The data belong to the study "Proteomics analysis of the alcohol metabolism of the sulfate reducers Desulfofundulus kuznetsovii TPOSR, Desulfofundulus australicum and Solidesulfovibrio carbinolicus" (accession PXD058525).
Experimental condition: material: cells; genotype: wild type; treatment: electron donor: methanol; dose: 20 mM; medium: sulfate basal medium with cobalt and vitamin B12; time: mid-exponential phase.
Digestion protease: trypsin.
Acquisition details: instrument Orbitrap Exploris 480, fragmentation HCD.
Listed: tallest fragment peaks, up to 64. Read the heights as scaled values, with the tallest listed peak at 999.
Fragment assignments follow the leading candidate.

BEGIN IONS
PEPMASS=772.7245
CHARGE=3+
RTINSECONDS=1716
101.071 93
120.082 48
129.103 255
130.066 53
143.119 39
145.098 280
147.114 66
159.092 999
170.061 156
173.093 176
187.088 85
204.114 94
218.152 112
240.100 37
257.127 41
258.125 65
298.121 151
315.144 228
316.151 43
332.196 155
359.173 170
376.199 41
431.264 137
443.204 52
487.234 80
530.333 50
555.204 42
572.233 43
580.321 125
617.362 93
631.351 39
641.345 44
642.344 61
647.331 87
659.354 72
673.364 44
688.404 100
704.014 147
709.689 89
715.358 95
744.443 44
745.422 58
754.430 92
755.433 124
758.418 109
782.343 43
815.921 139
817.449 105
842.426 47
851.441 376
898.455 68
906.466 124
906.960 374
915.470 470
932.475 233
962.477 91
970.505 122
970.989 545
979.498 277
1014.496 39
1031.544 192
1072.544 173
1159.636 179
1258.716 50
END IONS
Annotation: imm Q (101.07), y1-H2O (129.10), a2 (145.10), y1 (147.11), imm W (159.09), b2 (173.09), y2 (218.15), internal-QQ (257.13), internal-AW (258.13), y3 (332.20), b3 (359.17), y4 (431.26), internal-WQQ (443.20), b4 (487.23), y5 (530.33), y11++ (580.32), y6 (617.36), y7 (688.40), y14++ (758.42), y15++ (815.92), y8 (817.45), y16-H2O++ (842.43), y16++ (851.44), y17-H2O++ (906.47), y17-NH3++ (906.96), y17++ (915.47), y9 (932.48), y18-H2O++ (970.51), y18-NH3++ (970.99), y18++ (979.50), y10 (1031.54), y19++ (1072.54), y11 (1159.64), y12 (1258.72)
Peptide: TAWQQADEQVKVDEASVVNAK (high)
Mods: none | Elemental formula: C99H158N28O36 | Calculated monoisotopic mass: 2315.1394 Da | Precursor error: +5.3 ppm | Intensity explained: 74% | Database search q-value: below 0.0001 | Protein match: Efflux RND transporter periplasmic adaptor subunit (C3Y92_12865, A0A4P6I2K8) | Order not fixed by the main ion series: T1-A2, E8-Q9